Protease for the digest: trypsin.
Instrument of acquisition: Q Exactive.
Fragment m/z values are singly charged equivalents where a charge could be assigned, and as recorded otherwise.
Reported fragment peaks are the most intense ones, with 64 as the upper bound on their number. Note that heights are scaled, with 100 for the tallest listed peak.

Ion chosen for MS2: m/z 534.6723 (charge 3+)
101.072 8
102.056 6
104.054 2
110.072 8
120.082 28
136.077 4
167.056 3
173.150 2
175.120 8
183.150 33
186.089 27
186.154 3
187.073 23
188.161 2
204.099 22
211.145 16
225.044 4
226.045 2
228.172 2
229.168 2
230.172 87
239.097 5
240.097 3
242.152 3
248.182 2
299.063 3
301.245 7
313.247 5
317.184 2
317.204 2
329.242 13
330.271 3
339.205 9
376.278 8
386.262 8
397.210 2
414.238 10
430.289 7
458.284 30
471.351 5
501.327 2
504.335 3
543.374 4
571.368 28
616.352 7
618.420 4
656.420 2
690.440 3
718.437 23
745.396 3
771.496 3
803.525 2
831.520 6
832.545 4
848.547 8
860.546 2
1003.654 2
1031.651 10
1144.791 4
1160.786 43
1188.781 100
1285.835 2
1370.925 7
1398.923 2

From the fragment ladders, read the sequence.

From precursor m/z 534.6723 and charge 3+, the neutral mass comes to 1600.995 Da.

Start at 19.018 (water plus a proton) and follow the y series from the C-terminus:
y2 204.099: +185.081 = a gap that may be A + N, or G + Q (this step gives no order)
y3 317.184: +113.085 = L/I
y4 414.238: +97.054 = P
y5 771.496: +357.258 = K(+229.16)
y7 1031.651: +260.155 = a gap that may be F + L/I (this step gives no order)
Step from the last y ion to MH+: 570.35 = residues not identified by this step

Series: b; read from: N-terminus; start: a proton (1.007):
b1 329.242: +328.235 = V with the terminal +229.16
b2 458.284: +129.042 = E
b3 571.368: +113.084 = L/I
b4 718.437: +147.069 = F
b5 831.520: +113.083 = L/I
b6 1188.781: +357.261 = K(+229.16)
b7 1285.835: +97.054 = P
b8 1398.923: +113.088 = L/I
(MH+ - H2O) less the final b ion: 185.07 = a gap that may be A + N, or G + Q (this step gives no order)

What the steps support is (tmt)-VELFLK(tmt)PL<gap 185.081>; they leave the rest open. Any L could be I.

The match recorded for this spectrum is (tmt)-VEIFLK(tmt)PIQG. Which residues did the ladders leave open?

QG weighs 185.080, for the gap of 185.081.
Peptide mass: 1600.996 Da (calculated).

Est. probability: 99%
Identified fragments:
101.072: Q immonium
102.056: E immonium
120.082: F immonium
183.150: PI-CO internal
186.089: y2-H2O
187.073: y2-NH3
204.099: y2
211.145: PI internal
230.172: whole tag
242.152: IQ internal
301.245: a1
317.184: y3
329.242: b1
339.205: PIQ internal
397.210: y4-NH3
414.238: y4
430.289: a2
458.284: b2
471.351: LK(tmt) internal
543.374: a3
571.368: b3
618.420: FLK(tmt) internal
690.440: a4
718.437: b4
771.496: y5
803.525: a5
831.520: b5
1031.651: y7
1160.786: a6
1188.781: b6
1285.835: b7
1370.925: a8
1398.923: b8